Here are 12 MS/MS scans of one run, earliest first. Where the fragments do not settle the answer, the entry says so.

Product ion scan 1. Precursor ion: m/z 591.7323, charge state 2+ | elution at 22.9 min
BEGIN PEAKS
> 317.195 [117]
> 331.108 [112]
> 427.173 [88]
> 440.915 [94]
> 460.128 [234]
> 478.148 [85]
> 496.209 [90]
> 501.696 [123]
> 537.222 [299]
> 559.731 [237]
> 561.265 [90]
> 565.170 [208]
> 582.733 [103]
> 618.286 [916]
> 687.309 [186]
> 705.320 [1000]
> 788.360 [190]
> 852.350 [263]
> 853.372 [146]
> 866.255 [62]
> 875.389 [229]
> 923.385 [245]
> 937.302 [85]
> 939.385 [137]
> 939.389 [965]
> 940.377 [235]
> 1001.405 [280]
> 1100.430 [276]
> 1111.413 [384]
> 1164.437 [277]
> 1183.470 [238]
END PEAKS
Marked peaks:
| m/z | ion |
|---|---|
| 317.20 | y3 +AAR |
| 561.27 | y5 +ED |
| 618.29 | y6 +G |
| 705.32 | y7 +S |
| 923.39 | y9 +SM |
| 478.15 | b4 |
| 565.17 | b5 +S |
| 866.26 | b8 +GED |
| 937.30 | b9 +A |
| 687.31 | y7-H2O |
| 460.13 | b4-H2O |
| 582.73 | precursor-H2O++ |
Leading candidate: (fo)-AC(cam)SMSGEDAAR
Posterior probability: 90%
Alternatives: none
Modifications: formylation on the N-terminus and carbamidomethylation on C2; Monoisotopic mass: 1181.4441 Da; Precursor error: +5.0 ppm; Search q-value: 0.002

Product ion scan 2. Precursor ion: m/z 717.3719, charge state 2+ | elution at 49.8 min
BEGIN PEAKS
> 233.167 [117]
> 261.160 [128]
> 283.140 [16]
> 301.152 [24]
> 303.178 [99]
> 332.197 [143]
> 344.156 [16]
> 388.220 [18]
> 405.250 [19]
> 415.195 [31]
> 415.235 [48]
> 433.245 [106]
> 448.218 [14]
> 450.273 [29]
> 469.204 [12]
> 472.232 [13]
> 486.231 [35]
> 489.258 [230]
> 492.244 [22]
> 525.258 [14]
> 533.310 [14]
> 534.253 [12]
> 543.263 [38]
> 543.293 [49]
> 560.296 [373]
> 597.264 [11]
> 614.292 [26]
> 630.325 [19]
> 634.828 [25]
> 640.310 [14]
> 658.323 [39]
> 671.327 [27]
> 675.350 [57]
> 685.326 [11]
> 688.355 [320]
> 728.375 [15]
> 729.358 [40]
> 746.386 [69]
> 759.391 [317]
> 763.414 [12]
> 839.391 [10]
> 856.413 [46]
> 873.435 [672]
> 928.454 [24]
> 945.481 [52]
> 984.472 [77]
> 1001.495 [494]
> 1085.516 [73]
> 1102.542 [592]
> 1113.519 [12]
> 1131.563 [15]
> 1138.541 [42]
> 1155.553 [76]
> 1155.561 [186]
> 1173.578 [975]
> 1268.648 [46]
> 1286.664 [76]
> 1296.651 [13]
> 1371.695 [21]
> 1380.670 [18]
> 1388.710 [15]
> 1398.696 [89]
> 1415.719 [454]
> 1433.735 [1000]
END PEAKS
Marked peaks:
| m/z | ion |
|---|---|
| 303.18 | y2 +QR |
| 489.26 | y3 +W |
| 560.30 | y4 +A |
| 688.36 | y5 +Q |
| 759.39 | y6 +A |
| 873.44 | y7 +N |
| 1001.50 | y8 +Q |
| 1102.54 | y9 +T |
| 1173.58 | y10 +A |
| 1286.66 | y11 +I |
| 261.16 | b2 +FI |
| 332.20 | b3 +A |
| 433.25 | b4 +T |
| 675.35 | b6 +QN |
| 746.39 | b7 +A |
| 945.48 | b9 +QA |
| 1131.56 | b10 +W |
| 472.23 | y3-NH3 |
| 671.33 | y5-NH3 |
| 856.41 | y7-NH3 |
| 984.47 | y8-NH3 |
| 1085.52 | y9-NH3 |
| 1155.56 | y10-H2O |
| 1268.65 | y11-H2O |
| 634.83 | y11-H2O++ |
| 415.24 | b4-H2O |
| 543.29 | b5-H2O |
| 658.32 | b6-NH3 |
| 728.38 | b7-H2O |
| 729.36 | b7-NH3 |
| 928.45 | b9-NH3 |
| 233.17 | a2 |
| 405.25 | a4 |
| 1433.74 | precursor |
| 283.14 | ATQ-H2O internal |
| 301.15 | ATQ internal |
| 344.16 | TQN internal |
| 415.20 | ATQN internal |
Leading candidate: FIATQNAQAWQR
Posterior probability: 99%
Alternatives: none
Modifications: none; Monoisotopic mass: 1432.7211 Da; Precursor error: +5.6 ppm; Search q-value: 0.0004

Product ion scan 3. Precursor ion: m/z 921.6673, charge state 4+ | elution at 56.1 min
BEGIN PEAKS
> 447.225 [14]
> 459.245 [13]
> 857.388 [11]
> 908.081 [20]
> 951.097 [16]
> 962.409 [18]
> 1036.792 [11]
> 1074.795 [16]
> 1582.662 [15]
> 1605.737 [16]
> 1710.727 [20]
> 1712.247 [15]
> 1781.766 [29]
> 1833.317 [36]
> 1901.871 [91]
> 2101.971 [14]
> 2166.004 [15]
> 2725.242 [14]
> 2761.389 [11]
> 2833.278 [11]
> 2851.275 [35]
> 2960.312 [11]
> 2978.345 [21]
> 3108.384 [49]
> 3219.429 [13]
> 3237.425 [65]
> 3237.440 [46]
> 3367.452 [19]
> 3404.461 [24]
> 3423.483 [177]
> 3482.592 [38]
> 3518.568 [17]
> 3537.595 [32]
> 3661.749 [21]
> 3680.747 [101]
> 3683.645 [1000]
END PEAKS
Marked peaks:
| m/z | ion |
|---|---|
| 459.25 | y4 |
| 1605.74 | y14 |
| 2101.97 | y20 |
| 908.08 | y25+++ |
| 2851.28 | y26 +E |
| 951.10 | y26+++ |
| 3108.38 | y28 +EQ |
| 1036.79 | y28+++ |
| 3237.43 | y29 +E |
| 447.23 | b4 |
| 962.41 | b8 |
| 1582.66 | b13 |
| 1710.73 | b15 +GA |
| 1781.77 | b16 +A |
| 3423.48 | b31 |
| 1712.25 | b31++ |
| 2833.28 | y26-H2O |
| 3219.43 | y29-H2O |
| 3518.57 | b32-H2O |
| 3683.65 | precursor |
Leading candidate: FLGEEEQEPEHQEGAAPAEPTDSEHLTEHPTLE
Posterior probability: 90%
Alternatives: none
Modifications: none; Monoisotopic mass: 3682.6183 Da; Precursor error: +5.9 ppm; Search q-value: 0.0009

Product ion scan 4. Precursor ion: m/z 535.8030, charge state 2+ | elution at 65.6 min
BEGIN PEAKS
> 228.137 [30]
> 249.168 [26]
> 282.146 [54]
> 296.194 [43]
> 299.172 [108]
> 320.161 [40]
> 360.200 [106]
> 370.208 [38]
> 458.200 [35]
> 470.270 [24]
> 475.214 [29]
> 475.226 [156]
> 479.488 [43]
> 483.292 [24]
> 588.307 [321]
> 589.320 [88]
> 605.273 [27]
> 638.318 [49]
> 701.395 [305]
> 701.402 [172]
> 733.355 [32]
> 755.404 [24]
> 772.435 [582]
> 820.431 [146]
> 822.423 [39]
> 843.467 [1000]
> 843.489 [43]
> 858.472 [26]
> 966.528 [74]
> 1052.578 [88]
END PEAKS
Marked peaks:
| m/z | ion |
|---|---|
| 360.20 | y3 +ANR |
| 475.23 | y4 +D |
| 588.31 | y5 +L |
| 701.40 | y6 +L |
| 772.44 | y7 +A |
| 843.47 | y8 +A |
| 228.14 | b2 +NL |
| 299.17 | b3 +A |
| 370.21 | b4 +A |
| 483.29 | b5 +L |
| 458.20 | y4-NH3 |
| 755.40 | y7-NH3 |
| 470.27 | y9-NH3++ |
| 282.15 | b3-NH3 |
Leading candidate: NLAALLDANR
Posterior probability: 75%
Alternatives: none

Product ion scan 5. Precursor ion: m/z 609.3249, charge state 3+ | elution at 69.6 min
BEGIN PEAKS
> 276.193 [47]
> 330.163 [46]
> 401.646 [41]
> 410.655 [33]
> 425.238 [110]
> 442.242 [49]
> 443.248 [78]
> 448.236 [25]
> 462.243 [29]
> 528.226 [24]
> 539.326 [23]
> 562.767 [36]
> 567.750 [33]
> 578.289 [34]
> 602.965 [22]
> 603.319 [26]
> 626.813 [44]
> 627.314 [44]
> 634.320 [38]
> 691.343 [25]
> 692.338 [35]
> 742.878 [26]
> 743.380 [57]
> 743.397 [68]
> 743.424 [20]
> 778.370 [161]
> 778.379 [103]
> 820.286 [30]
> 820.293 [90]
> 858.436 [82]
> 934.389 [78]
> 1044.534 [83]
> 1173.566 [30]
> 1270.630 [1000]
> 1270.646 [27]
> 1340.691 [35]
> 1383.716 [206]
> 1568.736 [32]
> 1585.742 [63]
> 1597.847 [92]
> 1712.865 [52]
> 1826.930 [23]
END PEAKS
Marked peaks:
| m/z | ion |
|---|---|
| 442.24 | y3 +TH(cam)K |
| 743.40 | y6 +TSI |
| 858.44 | y7 +D |
| 1044.53 | y9 +SV |
| 1173.57 | y10 +E |
| 1270.63 | y11 +P |
| 1383.72 | y12 +L |
| 742.88 | y13++ +T |
| 1597.85 | y14 +I |
| 1712.87 | y15 +D |
| 443.25 | b4 |
| 578.29 | y10-H2O++ |
| 626.81 | y11-H2O++ |
| 627.31 | y11-NH3++ |
| 425.24 | b4-H2O |
| 603.32 | precursor-H2O+++ |
Leading candidate: LDITLPESVDTSITH(cam)K
Posterior probability: 65%
Alternatives: LDITLPESVDTSITHK(cam), probability 10%
Positional isomers that this scan does not fully resolve.

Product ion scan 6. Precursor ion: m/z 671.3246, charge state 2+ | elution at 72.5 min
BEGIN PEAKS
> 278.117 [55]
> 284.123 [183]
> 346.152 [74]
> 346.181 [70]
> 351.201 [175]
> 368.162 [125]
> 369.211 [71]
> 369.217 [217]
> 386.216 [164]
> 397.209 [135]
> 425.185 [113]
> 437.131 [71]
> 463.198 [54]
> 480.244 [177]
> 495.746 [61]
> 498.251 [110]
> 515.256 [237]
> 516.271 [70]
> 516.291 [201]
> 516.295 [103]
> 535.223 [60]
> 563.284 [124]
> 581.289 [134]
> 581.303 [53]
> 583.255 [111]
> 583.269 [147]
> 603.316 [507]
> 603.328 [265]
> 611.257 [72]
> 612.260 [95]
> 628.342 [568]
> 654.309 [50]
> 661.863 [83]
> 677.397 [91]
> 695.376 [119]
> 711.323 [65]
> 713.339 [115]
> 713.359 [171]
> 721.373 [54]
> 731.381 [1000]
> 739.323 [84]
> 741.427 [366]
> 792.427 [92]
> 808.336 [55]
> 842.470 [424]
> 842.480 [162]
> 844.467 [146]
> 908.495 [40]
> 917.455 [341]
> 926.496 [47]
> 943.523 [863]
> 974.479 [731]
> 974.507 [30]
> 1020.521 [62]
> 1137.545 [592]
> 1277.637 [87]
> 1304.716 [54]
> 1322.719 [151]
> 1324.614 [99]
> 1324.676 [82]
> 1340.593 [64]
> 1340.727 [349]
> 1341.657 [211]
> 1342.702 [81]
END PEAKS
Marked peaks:
| m/z | ion |
|---|---|
| 346.18 | y3 +GNR |
| 516.29 | y5 +GL |
| 603.32 | y6 +S |
| 731.38 | y7 +Q |
| 917.46 | y8 +W |
| 974.48 | y9 +G |
| 1137.55 | y10 +Y |
| 368.16 | b3 +GFY |
| 425.19 | b4 +G |
| 611.26 | b5 +W |
| 739.32 | b6 +Q |
| 713.36 | y7-H2O |
| 808.34 | b7-H2O |
| 583.27 | a5 |
| 711.32 | a6 |
Leading candidate: GFYGWQSGLGNR
Posterior probability: 99%
Alternatives: none
Modifications: none; Monoisotopic mass: 1340.6262 Da; Precursor error: +6.3 ppm; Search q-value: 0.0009

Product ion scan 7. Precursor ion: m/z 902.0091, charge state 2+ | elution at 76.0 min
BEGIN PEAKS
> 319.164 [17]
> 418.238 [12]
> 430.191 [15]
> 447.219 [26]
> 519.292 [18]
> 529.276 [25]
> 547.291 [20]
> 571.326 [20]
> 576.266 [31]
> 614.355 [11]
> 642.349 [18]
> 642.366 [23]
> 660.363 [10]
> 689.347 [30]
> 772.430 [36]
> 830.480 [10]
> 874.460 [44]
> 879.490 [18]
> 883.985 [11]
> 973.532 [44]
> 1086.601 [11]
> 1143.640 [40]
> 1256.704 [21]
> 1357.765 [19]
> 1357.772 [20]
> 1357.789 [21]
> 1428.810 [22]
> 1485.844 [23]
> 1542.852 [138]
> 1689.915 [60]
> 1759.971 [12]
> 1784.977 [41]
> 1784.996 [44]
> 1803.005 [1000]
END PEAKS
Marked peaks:
| m/z | ion |
|---|---|
| 319.16 | y3 +DGK |
| 447.22 | y4 +Q |
| 576.27 | y5 +E |
| 689.35 | y6 +L |
| 874.46 | y7 +K(cam) |
| 973.53 | y8 +V |
| 1086.60 | y9 +L |
| 1143.64 | y10 +G |
| 1256.70 | y11 +L |
| 1357.77 | y12 +T |
| 1428.81 | y13 +A |
| 1485.84 | y14 +G |
| 1542.85 | y15 +G |
| 1689.92 | y16 +F |
| 547.29 | b6 |
| 660.36 | b7 +L |
| 830.48 | b9 +GL |
| 430.19 | y4-NH3 |
| 529.28 | b6-H2O |
| 642.37 | b7-H2O |
| 519.29 | a6 |
| 1803.01 | precursor |
Leading candidate: LFGGATLGLVK(cam)LEQDGK
Posterior probability: 90%
Alternatives: none
Modifications: carbamidomethylation on K11; Monoisotopic mass: 1801.9938 Da; Precursor error: +5.5 ppm; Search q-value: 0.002

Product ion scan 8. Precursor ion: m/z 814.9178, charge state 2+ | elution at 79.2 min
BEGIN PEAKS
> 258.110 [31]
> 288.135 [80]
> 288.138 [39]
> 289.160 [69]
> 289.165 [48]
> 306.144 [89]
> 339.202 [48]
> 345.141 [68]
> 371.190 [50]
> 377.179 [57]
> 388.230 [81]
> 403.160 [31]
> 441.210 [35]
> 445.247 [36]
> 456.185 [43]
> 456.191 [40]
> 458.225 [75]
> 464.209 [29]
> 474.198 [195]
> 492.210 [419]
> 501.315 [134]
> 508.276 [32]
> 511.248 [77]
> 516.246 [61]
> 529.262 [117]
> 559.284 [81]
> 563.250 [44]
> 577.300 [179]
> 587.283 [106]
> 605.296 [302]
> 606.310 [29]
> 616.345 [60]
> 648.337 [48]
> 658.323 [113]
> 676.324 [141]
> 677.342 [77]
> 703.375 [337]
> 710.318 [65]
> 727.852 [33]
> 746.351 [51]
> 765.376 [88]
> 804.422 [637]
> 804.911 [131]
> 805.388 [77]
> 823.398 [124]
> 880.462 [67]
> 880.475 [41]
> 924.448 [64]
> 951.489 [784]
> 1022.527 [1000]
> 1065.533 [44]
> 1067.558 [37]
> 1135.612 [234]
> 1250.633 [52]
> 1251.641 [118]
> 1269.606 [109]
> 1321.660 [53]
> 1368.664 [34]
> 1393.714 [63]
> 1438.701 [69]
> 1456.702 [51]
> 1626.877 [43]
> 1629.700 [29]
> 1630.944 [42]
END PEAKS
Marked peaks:
| m/z | ion |
|---|---|
| 289.16 | y2 +NR |
| 388.23 | y3 +V |
| 501.32 | y4 +L |
| 616.35 | y5 +D |
| 703.38 | y6 +S |
| 804.42 | y7 +T |
| 951.49 | y8 +F |
| 1022.53 | y9 +A |
| 1135.61 | y10 +I |
| 1250.63 | y11 +D |
| 1321.66 | y12 +A |
| 306.14 | b3 +FSA |
| 377.18 | b4 +A |
| 492.21 | b5 +D |
| 605.30 | b6 +I |
| 676.32 | b7 +A |
| 823.40 | b8 +F |
| 924.45 | b9 +T |
| 288.14 | b3-H2O |
| 474.20 | b5-H2O |
| 587.28 | b6-H2O |
| 658.32 | b7-H2O |
| 577.30 | a6 |
| 648.34 | a7 |
| 804.91 | precursor-H2O++ |
| 805.39 | precursor-NH3++ |
| 258.11 | AAD internal |
| 345.14 | SAAD internal |
| 371.19 | AADI internal |
| 1251.64 | y11 13C |
Leading candidate: FSAADIAFTSDLVNR at M+2
Posterior probability: 99%
Alternatives: none
Modifications: none; Monoisotopic mass: 1625.8049 Da; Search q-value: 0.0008

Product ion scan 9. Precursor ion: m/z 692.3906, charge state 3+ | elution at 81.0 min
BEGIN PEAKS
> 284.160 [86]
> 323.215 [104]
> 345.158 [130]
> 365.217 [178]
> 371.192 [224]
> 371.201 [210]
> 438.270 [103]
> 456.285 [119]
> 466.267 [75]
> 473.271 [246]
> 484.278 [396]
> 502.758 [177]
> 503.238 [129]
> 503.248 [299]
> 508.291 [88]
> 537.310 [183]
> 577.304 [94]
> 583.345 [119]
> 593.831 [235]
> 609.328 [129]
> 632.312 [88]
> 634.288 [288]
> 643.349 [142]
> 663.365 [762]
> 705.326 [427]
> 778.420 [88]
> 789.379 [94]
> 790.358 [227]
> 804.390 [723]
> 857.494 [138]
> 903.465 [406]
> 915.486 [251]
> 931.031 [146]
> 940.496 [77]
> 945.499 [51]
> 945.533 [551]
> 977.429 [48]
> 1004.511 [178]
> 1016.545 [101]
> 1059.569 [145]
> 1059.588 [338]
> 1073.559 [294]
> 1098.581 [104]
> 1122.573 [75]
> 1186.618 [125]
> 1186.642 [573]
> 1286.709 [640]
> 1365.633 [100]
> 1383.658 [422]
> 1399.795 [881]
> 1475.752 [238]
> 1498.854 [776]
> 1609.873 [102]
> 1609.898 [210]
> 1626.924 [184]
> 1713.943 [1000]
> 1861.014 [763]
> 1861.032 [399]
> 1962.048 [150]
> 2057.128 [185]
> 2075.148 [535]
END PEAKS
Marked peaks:
| m/z | ion |
|---|---|
| 663.37 | y5 |
| 945.53 | y7 +PK(cam) |
| 473.27 | y7++ |
| 1059.57 | y8 +N |
| 1286.71 | y10 +VQ |
| 1399.80 | y11 +L |
| 1498.85 | y12 +V |
| 1626.92 | y13 +Q |
| 1713.94 | y14 +S |
| 857.49 | y14++ |
| 1861.01 | y15 +F |
| 1962.05 | y16 +T |
| 577.30 | b5 |
| 1609.90 | y13-NH3 |
| 2075.15 | precursor |
Leading candidate: LTFSQVLVQNPK(cam)PIMFR
Posterior probability: 75%
Alternatives: none

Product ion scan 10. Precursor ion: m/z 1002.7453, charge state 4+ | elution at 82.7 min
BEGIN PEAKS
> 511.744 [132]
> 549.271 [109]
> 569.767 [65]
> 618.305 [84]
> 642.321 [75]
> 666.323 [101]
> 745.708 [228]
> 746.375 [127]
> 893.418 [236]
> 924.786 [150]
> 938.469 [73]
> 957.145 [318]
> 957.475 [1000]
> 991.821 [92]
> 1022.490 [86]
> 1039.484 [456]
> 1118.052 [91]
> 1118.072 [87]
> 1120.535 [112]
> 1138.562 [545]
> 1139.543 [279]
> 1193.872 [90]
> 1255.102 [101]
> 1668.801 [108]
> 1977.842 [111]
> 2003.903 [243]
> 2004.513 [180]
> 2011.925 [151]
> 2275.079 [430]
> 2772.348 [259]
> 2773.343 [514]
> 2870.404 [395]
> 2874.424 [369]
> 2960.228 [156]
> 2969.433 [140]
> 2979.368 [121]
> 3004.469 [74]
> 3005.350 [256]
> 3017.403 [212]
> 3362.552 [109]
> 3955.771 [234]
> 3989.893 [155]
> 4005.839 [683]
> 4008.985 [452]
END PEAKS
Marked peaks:
| m/z | ion |
|---|---|
| 1118.05 | y21++ |
| 745.71 | y21+++ |
| 2773.34 | y27 |
| 2870.40 | y28 +P |
| 957.48 | y28+++ |
| 2969.43 | y29 +V |
| 666.32 | b5 |
| 1039.48 | b9 |
| 1138.56 | b10 +V |
| 893.42 | b8-H2O |
| 1120.54 | b10-H2O |
| 1668.80 | b16-H2O |
| 549.27 | PPPADA internal |
Leading candidate: QNFIYSGTQVPPPADASPGGN(deam)FYGGGNAEILNLDEIRK
Posterior probability: 20%
Alternatives: QNFIYSGTQVPPPADASPGGNFYGGGNAEILN(deam)LDEIRK, probability 15%; QNFIYSGTQVPPPADASPGGNFYGGGN(deam)AEILNLDEIRK, probability 15%
Positional isomers that this scan does not fully resolve.

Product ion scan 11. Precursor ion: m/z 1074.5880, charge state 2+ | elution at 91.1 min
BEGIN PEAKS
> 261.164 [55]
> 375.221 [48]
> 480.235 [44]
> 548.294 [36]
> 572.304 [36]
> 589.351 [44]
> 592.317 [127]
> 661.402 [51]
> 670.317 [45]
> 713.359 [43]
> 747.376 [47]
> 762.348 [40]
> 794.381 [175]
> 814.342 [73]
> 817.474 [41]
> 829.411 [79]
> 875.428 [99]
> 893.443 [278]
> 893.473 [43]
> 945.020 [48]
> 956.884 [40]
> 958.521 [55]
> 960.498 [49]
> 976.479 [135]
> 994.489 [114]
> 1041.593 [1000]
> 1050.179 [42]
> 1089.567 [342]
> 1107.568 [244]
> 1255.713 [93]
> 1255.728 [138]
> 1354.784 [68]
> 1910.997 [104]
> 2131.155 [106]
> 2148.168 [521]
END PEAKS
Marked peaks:
| m/z | ion |
|---|---|
| 375.22 | y3 +DIK |
| 589.35 | y5 +TI |
| 1041.59 | y11 |
| 1255.73 | y13 +TI |
| 1354.78 | y14 +V |
| 261.16 | b2 +IF |
| 592.32 | b5 +TVM |
| 794.38 | b7 +SD |
| 893.44 | b8 +V |
| 994.49 | b9 +T |
| 1107.57 | b10 +I |
| 875.43 | b8-H2O |
| 976.48 | b9-H2O |
| 1089.57 | b10-H2O |
| 2148.17 | precursor |
Leading candidate: IFTVMSDVTIPAGGVATIDIK
Posterior probability: 90%
Alternatives: none
Modifications: none; Monoisotopic mass: 2147.1548 Da; Precursor error: +3.1 ppm; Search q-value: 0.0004

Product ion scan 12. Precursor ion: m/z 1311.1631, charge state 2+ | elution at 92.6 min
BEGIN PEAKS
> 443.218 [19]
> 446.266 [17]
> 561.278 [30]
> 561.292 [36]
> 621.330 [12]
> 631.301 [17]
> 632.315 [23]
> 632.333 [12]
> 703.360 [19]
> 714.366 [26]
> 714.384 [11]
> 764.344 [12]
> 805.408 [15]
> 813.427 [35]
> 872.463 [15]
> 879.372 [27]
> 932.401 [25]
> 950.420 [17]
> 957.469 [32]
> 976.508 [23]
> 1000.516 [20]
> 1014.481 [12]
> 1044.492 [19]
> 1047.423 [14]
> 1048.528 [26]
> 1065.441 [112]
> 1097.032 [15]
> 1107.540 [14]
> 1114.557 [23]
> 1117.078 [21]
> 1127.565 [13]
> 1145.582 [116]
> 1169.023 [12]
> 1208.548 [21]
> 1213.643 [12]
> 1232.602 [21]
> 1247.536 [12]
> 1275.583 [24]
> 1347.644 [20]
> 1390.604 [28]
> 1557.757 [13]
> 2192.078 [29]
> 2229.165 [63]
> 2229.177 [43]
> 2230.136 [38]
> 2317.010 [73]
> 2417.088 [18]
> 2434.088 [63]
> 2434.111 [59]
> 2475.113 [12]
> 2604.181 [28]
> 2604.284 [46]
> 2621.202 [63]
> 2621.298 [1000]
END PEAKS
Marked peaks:
| m/z | ion |
|---|---|
| 872.46 | y8 |
| 1000.52 | y9 +Q |
| 1114.56 | y10 +N |
| 1213.64 | y11 +V |
| 1097.03 | y20++ |
| 714.37 | b7 |
| 813.43 | b8 +V |
| 976.51 | b9 +Y |
| 1107.54 | b10 +M |
| 2621.30 | precursor |
Leading candidate: VVTEN(deam)GIVYMMGLVNQQEAAQAVR
Posterior probability: 80%
Alternatives: none

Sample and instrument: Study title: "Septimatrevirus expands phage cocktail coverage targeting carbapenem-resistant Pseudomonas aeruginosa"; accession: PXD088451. Digestion: trypsin. MS used: timsTOF HT.